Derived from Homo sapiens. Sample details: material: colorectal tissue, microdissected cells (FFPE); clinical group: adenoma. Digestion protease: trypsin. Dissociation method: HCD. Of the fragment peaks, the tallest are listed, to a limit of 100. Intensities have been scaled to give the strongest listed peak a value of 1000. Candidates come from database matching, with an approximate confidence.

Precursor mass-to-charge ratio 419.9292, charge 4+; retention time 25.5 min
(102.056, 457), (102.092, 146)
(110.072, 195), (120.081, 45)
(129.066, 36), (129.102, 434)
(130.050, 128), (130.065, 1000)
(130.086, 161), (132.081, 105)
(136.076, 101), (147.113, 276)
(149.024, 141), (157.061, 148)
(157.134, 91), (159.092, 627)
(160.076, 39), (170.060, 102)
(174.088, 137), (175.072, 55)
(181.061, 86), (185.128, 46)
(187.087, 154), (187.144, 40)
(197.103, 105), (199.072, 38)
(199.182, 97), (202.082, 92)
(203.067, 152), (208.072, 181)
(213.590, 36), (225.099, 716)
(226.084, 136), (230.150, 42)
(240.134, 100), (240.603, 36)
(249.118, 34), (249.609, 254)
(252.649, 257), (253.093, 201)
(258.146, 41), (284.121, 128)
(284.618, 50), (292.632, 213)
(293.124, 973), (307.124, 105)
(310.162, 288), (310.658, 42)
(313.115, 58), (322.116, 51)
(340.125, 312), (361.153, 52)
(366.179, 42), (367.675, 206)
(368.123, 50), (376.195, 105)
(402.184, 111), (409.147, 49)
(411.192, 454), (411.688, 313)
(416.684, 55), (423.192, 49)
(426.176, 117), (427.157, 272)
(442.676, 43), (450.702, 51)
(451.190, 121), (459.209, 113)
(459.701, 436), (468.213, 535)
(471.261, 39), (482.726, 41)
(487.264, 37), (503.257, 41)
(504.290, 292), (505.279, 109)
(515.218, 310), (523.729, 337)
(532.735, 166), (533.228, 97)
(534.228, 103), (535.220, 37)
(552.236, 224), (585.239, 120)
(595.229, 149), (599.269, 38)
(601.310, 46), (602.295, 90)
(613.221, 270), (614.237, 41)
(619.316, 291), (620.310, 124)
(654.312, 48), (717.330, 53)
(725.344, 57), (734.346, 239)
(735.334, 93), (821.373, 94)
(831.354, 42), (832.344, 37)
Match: SHN[+0.9840]SWENSDDSRNK - firm
Modified residues: deamidation on N3
Molecular formula: C66H97N23O29
Monoisotopic mass: 1675.6823 Da
Share of listed intensity explained: 52%
Protein match: Echinoderm microtubule-associated protein-like 4 (EML4, Q9HC35)
Residues: 181-194
Organism: Homo sapiens
Stretches of unproven order: S1-H2, S11-N13
Peak labels:
| m/z | ion |
|---|---|
| 102.056 | immonium E |
| 110.072 | immonium H |
| 129.102 | y1-H2O |
| 130.086 | y1-NH3 |
| 147.113 | y1 |
| 159.092 | immonium W |
| 174.088 | int(NS-CO) |
| 175.072 | int(N[+0.9840]S-CO) |
| 197.103 | a2 |
| 202.082 | int(NS) |
| 203.067 | int(N[+0.9840]S) |
| 225.099 | b2 |
| 252.649 | y4^2 |
| 253.093 | int(HN[+0.9840]) |
| 307.124 | b5^2 |
| 310.162 | y5^2 |
| 322.116 | b3-H2O |
| 340.125 | b3 |
| 367.675 | y6^2 |
| 402.184 | y7-H2O^2 |
| 409.147 | b4-H2O |
| 411.192 | y7^2 |
| 427.157 | b4 |
| 459.209 | y8-H2O^2 |
| 459.701 | y8-NH3^2 |
| 468.213 | y8^2 |
| 487.264 | y4-NH3 |
| 504.290 | y4 |
| 523.729 | y9-H2O^2 |
| 532.735 | y9^2 |
| 595.229 | b5-H2O |
| 601.310 | y5-H2O |
| 602.295 | y5-NH3 |
| 619.316 | y5 |
| 734.346 | y6 |
| 821.373 | y7 |